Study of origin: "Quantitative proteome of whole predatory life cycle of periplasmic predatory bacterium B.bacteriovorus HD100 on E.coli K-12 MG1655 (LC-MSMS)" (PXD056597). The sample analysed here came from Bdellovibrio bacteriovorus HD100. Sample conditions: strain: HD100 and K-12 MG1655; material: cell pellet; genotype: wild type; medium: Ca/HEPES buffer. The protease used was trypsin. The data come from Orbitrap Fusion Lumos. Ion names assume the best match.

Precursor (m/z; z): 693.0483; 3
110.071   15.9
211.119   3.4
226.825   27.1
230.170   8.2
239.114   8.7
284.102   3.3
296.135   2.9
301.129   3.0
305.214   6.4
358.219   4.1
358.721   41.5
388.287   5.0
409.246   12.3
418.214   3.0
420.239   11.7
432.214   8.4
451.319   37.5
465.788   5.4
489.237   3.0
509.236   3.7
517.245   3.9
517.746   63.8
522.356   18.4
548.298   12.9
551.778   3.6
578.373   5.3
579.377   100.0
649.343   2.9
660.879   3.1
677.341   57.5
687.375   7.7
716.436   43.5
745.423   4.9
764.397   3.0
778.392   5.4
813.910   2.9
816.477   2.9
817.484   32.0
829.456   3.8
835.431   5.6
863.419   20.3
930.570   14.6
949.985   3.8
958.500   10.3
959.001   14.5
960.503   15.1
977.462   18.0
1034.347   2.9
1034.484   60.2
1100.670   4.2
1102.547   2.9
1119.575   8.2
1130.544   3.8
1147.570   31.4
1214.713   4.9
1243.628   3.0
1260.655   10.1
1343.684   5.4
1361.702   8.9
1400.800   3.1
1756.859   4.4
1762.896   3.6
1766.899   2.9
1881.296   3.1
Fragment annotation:
y3	579.377
b6	1034.484
b3	677.341
y4	716.436
y4²⁺	358.721
y1	451.319
y5	817.484
b7	1147.570
b4	863.419
y2	522.356
b5	977.462
imm. H	110.071
y6	930.570
b2	548.298
y5²⁺	409.246
b1	420.239
b8	1260.655
b9	1361.702
int. TH	239.114
a7	1119.575
precursor-NH3³⁺	687.375
cleaved tag	305.214
a4	835.431
b11²⁺	778.392
y6²⁺	465.788
b9-H2O	1343.684
y9	1214.713
y8	1100.670
b7-NH3	1130.544
y12²⁺	829.456
int. TH-CO	211.119
y10	1400.800
b8-NH3	1243.628
int. WN	301.129
int. THG	296.135
a3	649.343
b12²⁺	813.910
Proposed sequence: (tmtpro)-DQEWNGIITHGAK(tmtpro) - 0.99
PTMs: a TMTpro tag on the N-terminus and a TMTpro tag on K13 | Calculated monoisotopic mass: 2076.1249 Da | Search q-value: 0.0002 | Protein's organism: Bdellovibrio bacteriovorus | Order taken from the database: none